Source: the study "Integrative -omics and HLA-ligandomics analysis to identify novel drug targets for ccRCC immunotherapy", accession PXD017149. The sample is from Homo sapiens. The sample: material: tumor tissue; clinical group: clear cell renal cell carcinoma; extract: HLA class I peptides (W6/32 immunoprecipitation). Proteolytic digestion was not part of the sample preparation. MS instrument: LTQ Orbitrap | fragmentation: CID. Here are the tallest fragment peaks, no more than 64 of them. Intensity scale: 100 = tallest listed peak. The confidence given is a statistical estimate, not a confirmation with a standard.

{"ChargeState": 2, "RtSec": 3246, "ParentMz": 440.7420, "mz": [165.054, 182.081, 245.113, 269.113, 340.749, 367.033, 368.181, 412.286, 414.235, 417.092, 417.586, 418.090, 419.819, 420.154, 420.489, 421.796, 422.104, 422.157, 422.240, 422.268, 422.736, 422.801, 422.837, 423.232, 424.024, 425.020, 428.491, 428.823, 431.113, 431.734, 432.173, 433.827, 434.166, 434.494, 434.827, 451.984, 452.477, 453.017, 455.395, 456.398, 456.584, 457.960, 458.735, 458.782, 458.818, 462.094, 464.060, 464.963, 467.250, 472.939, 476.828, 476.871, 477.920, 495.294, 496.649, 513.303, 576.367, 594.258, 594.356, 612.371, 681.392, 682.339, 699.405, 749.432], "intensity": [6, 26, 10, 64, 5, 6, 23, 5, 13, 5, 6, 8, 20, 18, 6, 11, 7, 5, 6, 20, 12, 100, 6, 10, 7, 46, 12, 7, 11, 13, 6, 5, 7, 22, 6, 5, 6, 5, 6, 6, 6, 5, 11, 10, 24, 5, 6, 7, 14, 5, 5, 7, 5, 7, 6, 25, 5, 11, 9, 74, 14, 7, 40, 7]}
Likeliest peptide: VVAGSVVSY
Confidence in the match: 98%
Modified residues: none; Formula: C40H65N9O13; Precursor error: -0.8 ppm; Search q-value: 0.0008; Species: Homo sapiens; Residues the ladder does not order: A3-S5
Annotation: 612.371 (b7), 269.113 (y2), 699.405 (b8), 182.081 (y1), 513.303 (b6), 368.181 (y3), 681.392 (b8-H2O), 467.250 (y4), 431.734 (precursor-H2O^2), 414.235 (b5), 594.356 (b7-H2O), 495.294 (b6-H2O), 682.339 (y7)